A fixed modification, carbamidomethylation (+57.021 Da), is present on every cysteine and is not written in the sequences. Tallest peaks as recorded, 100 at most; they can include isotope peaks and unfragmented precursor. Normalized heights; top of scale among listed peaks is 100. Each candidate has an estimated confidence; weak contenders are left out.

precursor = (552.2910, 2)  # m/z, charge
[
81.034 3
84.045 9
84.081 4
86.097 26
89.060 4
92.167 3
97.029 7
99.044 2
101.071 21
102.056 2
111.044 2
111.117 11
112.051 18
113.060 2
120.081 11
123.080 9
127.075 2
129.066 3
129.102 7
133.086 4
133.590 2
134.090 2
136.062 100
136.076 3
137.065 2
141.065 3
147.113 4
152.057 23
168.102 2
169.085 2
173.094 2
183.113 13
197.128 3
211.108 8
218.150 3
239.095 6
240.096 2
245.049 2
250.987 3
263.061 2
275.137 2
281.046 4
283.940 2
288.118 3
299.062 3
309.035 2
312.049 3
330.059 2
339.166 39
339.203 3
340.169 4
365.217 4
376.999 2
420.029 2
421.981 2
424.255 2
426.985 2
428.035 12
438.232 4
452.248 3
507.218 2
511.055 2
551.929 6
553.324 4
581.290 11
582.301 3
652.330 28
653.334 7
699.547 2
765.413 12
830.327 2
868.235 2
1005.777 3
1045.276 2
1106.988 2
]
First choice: [-17.0265]-QVQIATDFAK, probability 0.99
Modified residues: cyclisation to pyroglutamate on the N-terminus
Theoretical neutral mass: 1102.5659 Da
Mass error: +1.4 ppm
Share of listed intensity explained: 43%
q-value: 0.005
Protein match: DUF1993 domain-containing protein (CCNA_03769, A0A0H3CD32)
Residues: 56-65
Taxon: Caulobacter vibrioides
Measured neutral mass: 1102.567 Da
Residues whose order the peaks leave open: Q1-V2, T6-D7
Identified fragments: 147.113 [y1], 218.150 [y2], 365.217 [y3], 581.290 [y5], 652.330 [y6], 765.413 [y7], 211.108 [b2], 339.166 [b3], 452.248 [b4], 129.102 [y1-H2O], 438.232 [y8-H2O^2], 84.045 [a1], 183.113 [a2], 424.255 [a4], 288.118 [int(ATD)], 84.081 [K-NH3 immonium], 86.097 [L/I immonium], 101.071 [Q immonium], 120.081 [F immonium], 340.169 [b3 13C], 653.334 [y6 13C]

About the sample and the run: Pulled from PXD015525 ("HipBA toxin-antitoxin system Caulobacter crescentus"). The sample under study is from Caulobacter vibrioides NA1000. The sample: strain: NA1000; material: cells; genotype: wild type; time: exponential phase; medium: PYE; extract: SCX fraction, IMAC phosphopeptide enrichment. Peptides were generated by digestion with trypsin. Fragmentation was carried out by HCD, with Q Exactive as the instrument.